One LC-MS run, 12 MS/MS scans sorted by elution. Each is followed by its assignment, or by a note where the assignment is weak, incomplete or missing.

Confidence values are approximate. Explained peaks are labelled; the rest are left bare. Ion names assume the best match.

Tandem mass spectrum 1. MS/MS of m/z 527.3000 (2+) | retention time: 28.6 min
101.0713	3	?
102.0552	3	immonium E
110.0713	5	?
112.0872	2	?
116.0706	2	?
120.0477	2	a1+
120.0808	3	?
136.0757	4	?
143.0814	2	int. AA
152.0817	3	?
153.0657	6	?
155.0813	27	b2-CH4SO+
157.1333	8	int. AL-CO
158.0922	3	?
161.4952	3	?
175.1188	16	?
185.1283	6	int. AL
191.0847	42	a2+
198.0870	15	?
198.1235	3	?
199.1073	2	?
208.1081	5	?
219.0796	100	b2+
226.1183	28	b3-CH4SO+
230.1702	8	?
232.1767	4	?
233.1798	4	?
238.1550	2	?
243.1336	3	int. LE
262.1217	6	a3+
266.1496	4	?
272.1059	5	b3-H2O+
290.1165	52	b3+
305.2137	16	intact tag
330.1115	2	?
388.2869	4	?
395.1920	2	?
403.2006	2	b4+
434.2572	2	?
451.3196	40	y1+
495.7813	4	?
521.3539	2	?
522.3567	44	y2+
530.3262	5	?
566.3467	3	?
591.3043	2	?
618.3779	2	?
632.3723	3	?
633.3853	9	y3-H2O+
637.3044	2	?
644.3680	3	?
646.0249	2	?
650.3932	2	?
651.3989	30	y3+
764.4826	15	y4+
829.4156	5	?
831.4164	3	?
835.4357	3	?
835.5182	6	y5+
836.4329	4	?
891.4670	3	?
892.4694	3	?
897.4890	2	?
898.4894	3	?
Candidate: M(ox)AALEAK(tmtpro) (0.99)
Chemical formula: C39[13C]7H81N9[15N]2O14S
Mass error: -0.6 ppm
Measured neutral mass: 1052.585 Da

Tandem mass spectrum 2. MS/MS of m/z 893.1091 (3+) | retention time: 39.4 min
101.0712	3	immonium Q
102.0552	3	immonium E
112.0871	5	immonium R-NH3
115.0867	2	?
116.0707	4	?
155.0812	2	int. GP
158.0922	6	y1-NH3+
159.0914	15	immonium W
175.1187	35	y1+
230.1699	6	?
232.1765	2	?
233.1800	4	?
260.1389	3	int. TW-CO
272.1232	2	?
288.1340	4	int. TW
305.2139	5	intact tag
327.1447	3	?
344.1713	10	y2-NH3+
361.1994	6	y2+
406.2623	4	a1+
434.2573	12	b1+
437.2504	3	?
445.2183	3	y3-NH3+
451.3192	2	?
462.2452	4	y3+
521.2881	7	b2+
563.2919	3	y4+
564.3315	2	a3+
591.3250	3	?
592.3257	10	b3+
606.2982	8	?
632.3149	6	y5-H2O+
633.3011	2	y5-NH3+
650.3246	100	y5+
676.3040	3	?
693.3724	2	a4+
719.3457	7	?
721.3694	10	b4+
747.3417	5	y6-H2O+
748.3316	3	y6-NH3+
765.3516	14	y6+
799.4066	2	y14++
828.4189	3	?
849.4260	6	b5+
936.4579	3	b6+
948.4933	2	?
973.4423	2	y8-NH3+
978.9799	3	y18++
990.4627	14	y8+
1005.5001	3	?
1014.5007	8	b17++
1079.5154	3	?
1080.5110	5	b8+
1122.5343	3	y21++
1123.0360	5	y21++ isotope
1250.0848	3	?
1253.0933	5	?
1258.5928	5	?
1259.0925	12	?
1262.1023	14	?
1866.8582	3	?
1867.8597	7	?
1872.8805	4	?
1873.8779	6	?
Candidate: (tmtpro)-ESAEQSSGPGPSLRPQN(deam)STTWR (0.99)
Chemical formula: C106[13C]7H178N32[15N]2O41
Mass error: -0.4 ppm
Measured neutral mass: 2676.305 Da

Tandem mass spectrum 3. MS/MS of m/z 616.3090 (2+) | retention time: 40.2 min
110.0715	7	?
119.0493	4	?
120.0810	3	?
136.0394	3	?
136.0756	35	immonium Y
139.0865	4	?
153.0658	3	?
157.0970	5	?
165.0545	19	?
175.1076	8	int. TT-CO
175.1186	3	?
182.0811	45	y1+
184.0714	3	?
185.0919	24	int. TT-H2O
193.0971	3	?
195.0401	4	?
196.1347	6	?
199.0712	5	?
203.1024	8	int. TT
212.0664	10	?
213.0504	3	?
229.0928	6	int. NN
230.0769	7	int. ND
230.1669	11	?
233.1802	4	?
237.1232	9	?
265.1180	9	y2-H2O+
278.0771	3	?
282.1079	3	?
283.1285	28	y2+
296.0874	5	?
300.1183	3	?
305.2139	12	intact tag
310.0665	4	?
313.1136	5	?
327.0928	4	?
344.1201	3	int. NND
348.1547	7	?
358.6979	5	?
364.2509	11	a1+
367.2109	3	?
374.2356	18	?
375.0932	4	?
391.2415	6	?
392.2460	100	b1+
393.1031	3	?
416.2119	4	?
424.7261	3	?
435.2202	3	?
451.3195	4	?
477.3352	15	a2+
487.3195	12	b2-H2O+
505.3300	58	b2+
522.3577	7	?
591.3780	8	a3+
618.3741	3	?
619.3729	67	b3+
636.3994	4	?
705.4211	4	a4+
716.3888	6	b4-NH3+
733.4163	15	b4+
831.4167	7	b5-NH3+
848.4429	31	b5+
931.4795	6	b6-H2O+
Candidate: (tmtpro)-SINNDTTY (0.99)
Chemical formula: C46[13C]7H83N11[15N]2O20
Mass error: -1.5 ppm
Measured neutral mass: 1230.603 Da

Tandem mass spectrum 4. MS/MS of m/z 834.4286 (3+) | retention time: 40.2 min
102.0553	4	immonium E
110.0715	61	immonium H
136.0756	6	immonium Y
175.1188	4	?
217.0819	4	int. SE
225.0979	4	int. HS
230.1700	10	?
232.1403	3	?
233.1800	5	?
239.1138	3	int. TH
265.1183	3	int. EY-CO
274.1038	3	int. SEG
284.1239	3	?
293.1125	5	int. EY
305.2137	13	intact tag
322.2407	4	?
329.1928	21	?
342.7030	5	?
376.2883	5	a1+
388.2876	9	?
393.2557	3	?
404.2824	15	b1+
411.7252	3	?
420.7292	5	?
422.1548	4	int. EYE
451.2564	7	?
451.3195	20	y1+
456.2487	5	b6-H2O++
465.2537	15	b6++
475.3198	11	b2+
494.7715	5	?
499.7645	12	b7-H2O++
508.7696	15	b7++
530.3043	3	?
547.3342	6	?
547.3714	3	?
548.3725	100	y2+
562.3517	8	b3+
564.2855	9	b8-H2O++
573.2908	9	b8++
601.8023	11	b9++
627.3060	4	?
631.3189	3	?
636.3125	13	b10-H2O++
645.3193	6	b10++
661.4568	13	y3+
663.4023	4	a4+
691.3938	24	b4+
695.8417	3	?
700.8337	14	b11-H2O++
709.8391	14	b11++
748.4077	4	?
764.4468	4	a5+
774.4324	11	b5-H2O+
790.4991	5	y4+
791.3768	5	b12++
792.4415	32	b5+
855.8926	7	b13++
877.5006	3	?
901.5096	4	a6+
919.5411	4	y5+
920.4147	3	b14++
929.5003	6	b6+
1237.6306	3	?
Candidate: (tmtpro)-VASETHSEGSEYEELPK(tmtpro) via the M+1 peak (0.99)
Chemical formula: C96[13C]14H172N22[15N]4O39
Measured neutral mass: 2500.264 Da (M+1 peak)

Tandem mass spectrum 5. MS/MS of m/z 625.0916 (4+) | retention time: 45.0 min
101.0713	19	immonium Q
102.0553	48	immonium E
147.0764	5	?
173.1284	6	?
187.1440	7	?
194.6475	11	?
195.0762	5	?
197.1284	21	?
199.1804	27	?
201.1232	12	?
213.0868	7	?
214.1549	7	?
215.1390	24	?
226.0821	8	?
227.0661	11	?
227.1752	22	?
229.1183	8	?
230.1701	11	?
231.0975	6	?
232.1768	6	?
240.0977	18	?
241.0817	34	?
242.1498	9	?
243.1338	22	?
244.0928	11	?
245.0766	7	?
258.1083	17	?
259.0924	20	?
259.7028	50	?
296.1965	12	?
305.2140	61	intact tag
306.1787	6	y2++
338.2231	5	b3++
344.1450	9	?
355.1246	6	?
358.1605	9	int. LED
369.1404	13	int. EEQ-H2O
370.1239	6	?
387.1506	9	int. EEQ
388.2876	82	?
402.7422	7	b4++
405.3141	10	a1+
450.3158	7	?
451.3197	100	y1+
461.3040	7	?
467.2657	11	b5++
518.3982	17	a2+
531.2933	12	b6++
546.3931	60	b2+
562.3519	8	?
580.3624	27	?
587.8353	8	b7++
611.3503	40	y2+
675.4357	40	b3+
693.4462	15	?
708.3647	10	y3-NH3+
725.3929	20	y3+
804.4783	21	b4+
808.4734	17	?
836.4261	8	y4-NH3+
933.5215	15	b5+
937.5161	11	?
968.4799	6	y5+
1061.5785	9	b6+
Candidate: K(tmtpro)LEEEQIILEDQNC(cam)K(tmtpro) (0.95)
Chemical formula: C95[13C]14H183N23[15N]4O36S
Mass error: -0.7 ppm
Measured neutral mass: 2496.337 Da

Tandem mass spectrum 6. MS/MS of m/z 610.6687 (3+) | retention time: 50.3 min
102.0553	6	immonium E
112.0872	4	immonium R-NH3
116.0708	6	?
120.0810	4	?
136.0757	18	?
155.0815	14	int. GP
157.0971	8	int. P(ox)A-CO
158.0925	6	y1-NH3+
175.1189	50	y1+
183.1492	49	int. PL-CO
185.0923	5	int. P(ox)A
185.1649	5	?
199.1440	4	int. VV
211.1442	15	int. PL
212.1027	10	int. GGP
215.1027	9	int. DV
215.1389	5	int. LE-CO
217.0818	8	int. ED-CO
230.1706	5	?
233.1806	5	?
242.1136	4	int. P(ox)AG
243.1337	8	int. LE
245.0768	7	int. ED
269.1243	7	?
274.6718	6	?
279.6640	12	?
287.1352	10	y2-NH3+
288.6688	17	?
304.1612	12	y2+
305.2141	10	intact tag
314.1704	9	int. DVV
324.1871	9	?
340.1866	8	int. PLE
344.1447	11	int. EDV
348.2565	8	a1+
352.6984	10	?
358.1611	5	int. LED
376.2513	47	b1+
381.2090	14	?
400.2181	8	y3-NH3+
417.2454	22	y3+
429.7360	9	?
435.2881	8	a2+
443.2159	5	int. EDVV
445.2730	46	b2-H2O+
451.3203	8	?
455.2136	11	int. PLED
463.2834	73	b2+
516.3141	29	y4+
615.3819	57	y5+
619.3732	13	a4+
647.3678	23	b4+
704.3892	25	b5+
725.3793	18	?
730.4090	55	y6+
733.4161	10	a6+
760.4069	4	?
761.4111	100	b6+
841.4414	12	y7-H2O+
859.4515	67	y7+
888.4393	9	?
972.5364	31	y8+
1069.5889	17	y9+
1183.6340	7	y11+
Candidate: (tmtpro)-ASP(ox)AGGPLEDVVIER (0.75)
Measured neutral mass: 1828.984 Da

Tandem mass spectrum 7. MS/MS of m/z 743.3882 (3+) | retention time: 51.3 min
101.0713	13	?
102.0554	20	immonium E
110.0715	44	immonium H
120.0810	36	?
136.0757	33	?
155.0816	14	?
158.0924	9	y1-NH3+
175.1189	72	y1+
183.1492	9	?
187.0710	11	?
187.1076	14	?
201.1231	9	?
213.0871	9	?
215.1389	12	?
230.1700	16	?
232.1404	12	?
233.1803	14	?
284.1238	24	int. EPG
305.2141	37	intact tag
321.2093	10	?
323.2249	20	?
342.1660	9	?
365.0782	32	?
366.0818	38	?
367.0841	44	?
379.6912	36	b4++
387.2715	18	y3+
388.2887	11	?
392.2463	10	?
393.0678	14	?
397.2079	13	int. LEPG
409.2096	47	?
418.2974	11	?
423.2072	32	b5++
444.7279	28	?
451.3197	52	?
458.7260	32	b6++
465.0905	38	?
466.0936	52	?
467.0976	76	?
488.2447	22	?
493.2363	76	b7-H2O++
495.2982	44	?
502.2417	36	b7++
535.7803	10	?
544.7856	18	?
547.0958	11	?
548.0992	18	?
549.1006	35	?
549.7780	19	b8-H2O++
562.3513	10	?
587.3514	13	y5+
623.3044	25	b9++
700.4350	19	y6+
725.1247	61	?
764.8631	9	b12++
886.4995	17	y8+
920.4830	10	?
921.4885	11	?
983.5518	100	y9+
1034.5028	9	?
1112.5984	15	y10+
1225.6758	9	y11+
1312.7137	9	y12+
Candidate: (tmtpro)-GSDH(cam)SASLEPGELAELVR (0.70)
Measured neutral mass: 2227.143 Da

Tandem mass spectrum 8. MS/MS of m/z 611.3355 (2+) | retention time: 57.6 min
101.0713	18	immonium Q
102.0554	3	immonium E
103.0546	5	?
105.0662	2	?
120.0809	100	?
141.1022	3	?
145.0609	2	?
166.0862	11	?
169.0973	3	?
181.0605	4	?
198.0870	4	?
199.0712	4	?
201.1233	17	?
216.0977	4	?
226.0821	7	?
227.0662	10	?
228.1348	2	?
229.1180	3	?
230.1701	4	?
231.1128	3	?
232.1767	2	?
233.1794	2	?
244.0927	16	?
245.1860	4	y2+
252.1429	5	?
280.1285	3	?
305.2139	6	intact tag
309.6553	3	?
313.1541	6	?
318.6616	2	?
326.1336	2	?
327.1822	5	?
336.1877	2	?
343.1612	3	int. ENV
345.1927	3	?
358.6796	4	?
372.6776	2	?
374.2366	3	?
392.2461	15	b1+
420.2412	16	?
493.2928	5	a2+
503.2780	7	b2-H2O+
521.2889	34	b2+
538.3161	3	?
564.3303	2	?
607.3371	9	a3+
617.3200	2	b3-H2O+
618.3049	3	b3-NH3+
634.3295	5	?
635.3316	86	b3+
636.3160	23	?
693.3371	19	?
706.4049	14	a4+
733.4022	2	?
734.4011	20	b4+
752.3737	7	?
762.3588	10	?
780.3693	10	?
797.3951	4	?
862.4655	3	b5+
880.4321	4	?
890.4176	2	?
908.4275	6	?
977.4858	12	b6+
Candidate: (tmtpro)-SENVQDLL (0.98)
Chemical formula: C46[13C]7H89N11[15N]2O19
Mass error: -0.7 ppm
Measured neutral mass: 1220.656 Da

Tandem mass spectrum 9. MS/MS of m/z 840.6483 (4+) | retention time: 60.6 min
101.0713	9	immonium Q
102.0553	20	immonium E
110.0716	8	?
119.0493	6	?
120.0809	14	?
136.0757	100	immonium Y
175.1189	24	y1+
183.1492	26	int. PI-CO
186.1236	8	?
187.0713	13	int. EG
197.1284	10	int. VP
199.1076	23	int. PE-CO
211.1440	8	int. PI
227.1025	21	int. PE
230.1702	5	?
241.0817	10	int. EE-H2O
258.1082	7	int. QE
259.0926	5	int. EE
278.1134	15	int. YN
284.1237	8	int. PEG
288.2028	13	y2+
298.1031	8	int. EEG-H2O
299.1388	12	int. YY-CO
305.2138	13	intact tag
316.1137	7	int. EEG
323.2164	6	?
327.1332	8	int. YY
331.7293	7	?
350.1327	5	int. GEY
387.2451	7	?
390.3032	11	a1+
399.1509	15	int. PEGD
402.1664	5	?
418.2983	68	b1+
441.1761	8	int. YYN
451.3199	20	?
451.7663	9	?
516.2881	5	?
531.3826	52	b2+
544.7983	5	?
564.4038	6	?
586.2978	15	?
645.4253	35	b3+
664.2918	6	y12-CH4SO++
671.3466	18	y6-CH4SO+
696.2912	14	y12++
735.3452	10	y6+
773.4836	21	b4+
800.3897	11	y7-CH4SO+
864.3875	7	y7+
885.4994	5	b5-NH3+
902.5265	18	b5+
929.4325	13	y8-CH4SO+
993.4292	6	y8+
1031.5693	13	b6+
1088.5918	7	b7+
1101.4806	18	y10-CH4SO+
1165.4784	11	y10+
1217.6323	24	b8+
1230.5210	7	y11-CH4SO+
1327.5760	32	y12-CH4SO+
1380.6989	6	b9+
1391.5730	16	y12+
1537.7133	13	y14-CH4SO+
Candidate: (tmtpro)-LLNQEEGEYYNVPIPEGDEEGNM(ox)ELR via the M+2 peak (0.75); else (tmtpro)-LLNQEEGEYYN(deam)VPIPEGDEEGNM(ox)ELR via the M+1 peak (0.20)
Either deamidation, or the instrument picked a heavier isotope.
Measured neutral mass: 3358.564 Da (M+2 peak)

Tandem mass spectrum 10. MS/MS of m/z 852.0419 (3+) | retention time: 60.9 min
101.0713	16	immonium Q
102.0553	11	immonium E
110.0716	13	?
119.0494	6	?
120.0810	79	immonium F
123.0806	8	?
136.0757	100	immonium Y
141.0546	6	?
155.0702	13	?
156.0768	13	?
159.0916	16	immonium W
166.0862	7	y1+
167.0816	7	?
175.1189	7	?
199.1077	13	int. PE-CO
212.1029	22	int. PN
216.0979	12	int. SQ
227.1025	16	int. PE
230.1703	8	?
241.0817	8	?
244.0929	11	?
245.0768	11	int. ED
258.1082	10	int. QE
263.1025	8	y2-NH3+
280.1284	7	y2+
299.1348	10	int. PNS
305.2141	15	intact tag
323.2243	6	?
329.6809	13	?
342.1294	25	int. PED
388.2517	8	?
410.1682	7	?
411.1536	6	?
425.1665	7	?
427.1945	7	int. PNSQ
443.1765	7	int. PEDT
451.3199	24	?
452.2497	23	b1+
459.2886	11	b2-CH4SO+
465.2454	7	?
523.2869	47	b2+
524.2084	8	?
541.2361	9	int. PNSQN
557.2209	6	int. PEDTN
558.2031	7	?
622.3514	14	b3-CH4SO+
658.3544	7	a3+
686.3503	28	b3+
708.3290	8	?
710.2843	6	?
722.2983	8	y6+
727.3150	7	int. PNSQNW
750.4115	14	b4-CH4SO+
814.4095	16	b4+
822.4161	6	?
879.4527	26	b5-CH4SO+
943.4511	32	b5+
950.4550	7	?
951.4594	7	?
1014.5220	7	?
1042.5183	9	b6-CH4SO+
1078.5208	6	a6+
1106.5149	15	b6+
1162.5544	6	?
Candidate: (tmtpro)-M(ox)AYQEYPNSQNWPEDTNF (0.99)
Chemical formula: C107[13C]7H157N25[15N]2O38S
Mass error: -1.6 ppm
Measured neutral mass: 2553.104 Da

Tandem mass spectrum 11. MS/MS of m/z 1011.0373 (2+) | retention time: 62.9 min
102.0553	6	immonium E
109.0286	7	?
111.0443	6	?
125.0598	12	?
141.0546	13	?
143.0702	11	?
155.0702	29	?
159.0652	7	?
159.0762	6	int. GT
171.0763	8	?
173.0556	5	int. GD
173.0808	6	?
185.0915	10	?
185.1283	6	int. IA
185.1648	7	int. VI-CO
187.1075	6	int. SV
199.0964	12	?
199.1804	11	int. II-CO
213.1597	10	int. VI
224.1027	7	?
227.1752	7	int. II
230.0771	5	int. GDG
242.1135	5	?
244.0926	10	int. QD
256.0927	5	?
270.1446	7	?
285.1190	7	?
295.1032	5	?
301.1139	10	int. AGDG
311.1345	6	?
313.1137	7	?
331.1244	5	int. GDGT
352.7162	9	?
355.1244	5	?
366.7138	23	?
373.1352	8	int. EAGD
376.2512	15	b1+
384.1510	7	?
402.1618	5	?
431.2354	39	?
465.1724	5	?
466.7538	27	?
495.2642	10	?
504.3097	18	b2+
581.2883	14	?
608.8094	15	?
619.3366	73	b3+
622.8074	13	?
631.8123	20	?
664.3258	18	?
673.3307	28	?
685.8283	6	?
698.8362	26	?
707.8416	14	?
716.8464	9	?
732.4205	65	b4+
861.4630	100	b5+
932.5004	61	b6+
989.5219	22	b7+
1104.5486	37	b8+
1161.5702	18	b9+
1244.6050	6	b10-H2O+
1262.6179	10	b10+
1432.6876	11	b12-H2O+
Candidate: (tmtpro)-AQDIEAGDGTTSVVIIAG (0.99)
Chemical formula: C80[13C]7H146N20[15N]2O32
Mass error: -2.4 ppm
Measured neutral mass: 2020.060 Da

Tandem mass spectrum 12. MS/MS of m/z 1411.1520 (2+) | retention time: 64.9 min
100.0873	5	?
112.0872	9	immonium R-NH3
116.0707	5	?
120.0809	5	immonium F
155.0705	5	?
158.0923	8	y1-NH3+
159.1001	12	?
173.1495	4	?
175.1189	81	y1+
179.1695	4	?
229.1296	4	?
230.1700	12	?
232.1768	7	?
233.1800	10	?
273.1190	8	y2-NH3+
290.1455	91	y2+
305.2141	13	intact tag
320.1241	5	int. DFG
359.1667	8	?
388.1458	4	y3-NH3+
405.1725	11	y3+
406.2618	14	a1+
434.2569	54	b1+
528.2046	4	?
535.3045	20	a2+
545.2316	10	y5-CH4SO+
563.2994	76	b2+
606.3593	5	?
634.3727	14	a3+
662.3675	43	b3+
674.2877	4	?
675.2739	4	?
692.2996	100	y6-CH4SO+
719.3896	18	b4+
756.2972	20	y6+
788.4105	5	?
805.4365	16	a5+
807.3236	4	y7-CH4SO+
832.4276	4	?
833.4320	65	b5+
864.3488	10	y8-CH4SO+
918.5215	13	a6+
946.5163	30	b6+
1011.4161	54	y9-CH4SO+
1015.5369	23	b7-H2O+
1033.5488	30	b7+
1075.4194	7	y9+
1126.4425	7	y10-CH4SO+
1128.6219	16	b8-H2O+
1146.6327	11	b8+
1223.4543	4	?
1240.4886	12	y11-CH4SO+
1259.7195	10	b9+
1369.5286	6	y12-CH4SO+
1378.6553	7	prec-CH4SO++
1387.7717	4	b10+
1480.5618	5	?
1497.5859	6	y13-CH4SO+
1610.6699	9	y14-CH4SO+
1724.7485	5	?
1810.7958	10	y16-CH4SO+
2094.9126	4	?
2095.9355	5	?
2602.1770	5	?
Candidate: (tmtpro)-EEVGNISILQENDFGDFGM(ox)DDR via the M+1 peak (0.99)
Chemical formula: C113[13C]7H183N29[15N]2O45S
Measured neutral mass: 2820.289 Da (M+1 peak)

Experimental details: Derived from Homo sapiens. Time-resolved IMPRINTS-CETSA was used to profile changes in protein thermal stability and abundance in HEK293 cells treated with urolithin. Cells from three biological replicates treated with DMSO or urolithin for 30 min, 2 h, 6 h and 12 h were heated and multiplexed with TMT16 labels, and each multiplex was fractionated before LC-MS. Conditions of this sample: strain: HEK293; material: cells; fraction: 2. Digestion: trypsin. Measured on Q Exactive (HCD).